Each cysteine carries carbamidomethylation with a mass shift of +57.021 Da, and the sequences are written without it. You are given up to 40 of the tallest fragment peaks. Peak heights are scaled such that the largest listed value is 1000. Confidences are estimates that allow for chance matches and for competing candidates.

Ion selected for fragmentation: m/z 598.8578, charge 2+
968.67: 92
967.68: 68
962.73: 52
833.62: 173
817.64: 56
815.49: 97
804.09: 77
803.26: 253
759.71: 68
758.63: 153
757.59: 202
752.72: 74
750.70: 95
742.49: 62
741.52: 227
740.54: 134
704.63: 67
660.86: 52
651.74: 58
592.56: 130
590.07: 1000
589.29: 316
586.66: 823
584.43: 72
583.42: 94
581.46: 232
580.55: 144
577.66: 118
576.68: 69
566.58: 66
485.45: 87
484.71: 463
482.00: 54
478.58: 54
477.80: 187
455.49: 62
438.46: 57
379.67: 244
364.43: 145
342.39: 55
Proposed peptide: ELHINLIPNK[Label:13C(6)]
Estimated probability: 98%
PTMs: a heavy SILAC label on K10
Formula: C48[13C]6H91N15O15
Calculated monoisotopic mass: 1195.7020 Da
Cleavages seen: 3 of 9
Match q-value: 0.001
Observed mass: 1195.701 Da
Fragment matches: 364.43 [y3] | 590.07 [precursor-H2O++] | 704.63 [y6] | 815.49 [b7-H2O] | 817.64 [y7] | 833.62 [b7]

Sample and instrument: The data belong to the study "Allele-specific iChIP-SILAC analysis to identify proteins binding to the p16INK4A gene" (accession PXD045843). This sample is of Homo sapiens origin. Peptides were produced with trypsin as the protease. Instrument = LTQ Orbitrap Velos; fragmentation = CID. Fragment m/z values are accurate only to about 0.5.